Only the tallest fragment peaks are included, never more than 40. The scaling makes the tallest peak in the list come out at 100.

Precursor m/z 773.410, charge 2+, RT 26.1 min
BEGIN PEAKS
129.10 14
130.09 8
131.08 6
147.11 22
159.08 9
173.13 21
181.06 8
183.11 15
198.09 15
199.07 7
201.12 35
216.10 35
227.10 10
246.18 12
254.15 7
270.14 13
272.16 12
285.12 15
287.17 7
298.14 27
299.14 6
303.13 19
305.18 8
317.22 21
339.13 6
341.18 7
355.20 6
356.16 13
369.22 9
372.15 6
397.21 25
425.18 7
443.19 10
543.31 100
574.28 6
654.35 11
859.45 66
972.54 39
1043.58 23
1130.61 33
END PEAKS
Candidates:
1. LSSQSAISTQPEAVK 99%
Modified residues: none
Calculated mass: 1544.8046 Da
Share of listed intensity explained: 86%
Backbone bonds with an ion: 9 of 14
Protein: Microtubule actin crosslinking factor 1 (MACF1, A0ABI8AGN4)
Taxon: Felis catus
Order not shown by the fragments: L1-S2, S3-Q4, S8-Q10, P11-E12
Peaks accounted for:
147.11,y1
246.18,y2
317.22,y3
543.31,y5
859.45,y8
972.54,y9
1043.58,y10
1130.61,y11
201.12,b2
574.28,b6
129.10,y1-H2O
130.09,y1-NH3
654.35,y6-NH3
183.11,b2-H2O
270.14,b3-H2O
173.13,a2
131.08,int(SA-CO)
159.08,int(SA)
198.09,int(SQ-H2O)
216.10,int(SQ)
227.10,int(PE)
254.15,int(SAI-H2O)
272.16,int(SAI)
285.12,int(SSQ-H2O)
298.14,int(PEA)
303.13,int(SSQ)
397.21,int(PEAV)

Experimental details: Sample source (organism): Felis catus. Sample conditions: material: brain tissue; health: healthy. The proteins had been digested by trypsin. Acquisition: HCD on Q Exactive HF.